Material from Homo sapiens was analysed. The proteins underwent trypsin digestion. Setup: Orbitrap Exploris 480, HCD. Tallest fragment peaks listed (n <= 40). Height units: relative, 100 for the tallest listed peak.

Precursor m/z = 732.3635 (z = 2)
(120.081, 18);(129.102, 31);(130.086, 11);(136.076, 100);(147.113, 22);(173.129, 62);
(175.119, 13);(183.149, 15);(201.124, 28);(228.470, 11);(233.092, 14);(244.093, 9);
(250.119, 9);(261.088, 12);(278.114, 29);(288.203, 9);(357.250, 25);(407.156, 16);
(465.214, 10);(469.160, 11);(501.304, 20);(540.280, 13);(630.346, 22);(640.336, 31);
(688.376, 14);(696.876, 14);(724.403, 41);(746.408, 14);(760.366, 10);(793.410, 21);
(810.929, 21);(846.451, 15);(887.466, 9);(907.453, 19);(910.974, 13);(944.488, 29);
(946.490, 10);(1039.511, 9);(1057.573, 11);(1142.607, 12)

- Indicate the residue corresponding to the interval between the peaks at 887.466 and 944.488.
  A difference of 57.022 is observed; it matches glycine (G), residue mass 57.021.

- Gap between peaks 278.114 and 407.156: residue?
  Subtraction gives 129.042, which matches the residue mass of glutamate (E) (129.043).

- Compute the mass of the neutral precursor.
  A neutral mass of 1462.712 Da follows from (m/z − 1.00728) × 2.

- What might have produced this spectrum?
  YNELGYPFGYLK
ID confidence: confident, 99%

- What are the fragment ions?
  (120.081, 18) Imm-F;(129.102, 31) y_1-18;(130.086, 11) y_1-17;(136.076, 100) Imm-Y;(147.113, 22) y_1;(173.129, 62) ?;
(175.119, 13) ?;(183.149, 15) ?;(201.124, 28) ?;(228.470, 11) ?;(233.092, 14) ?;(244.093, 9) ?;
(250.119, 9) a_2;(261.088, 12) b_2-17;(278.114, 29) b_2;(288.203, 9) ?;(357.250, 25) ?;(407.156, 16) b_3;
(465.214, 10) GYPF internal;(469.160, 11) ?;(501.304, 20) ?;(540.280, 13) ?;(630.346, 22) ?;(640.336, 31) ?;
(688.376, 14) ?;(696.876, 14) ?;(724.403, 41) y_6;(746.408, 14) ?;(760.366, 10) ?;(793.410, 21) ?;
(810.929, 21) ?;(846.451, 15) ?;(887.466, 9) y_7;(907.453, 19) ?;(910.974, 13) ?;(944.488, 29) y_8;
(946.490, 10) ?;(1039.511, 9) ?;(1057.573, 11) y_9;(1142.607, 12) ?

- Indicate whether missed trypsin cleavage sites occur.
  It has none.

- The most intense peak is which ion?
  Identity of m/z 136.076: Imm-Y - the immonium ion of tyrosine.

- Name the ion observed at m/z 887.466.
  m/z: 887.466 | Ion: y_7 | Description: the last 7 residues (YPFGYLK), charge 1+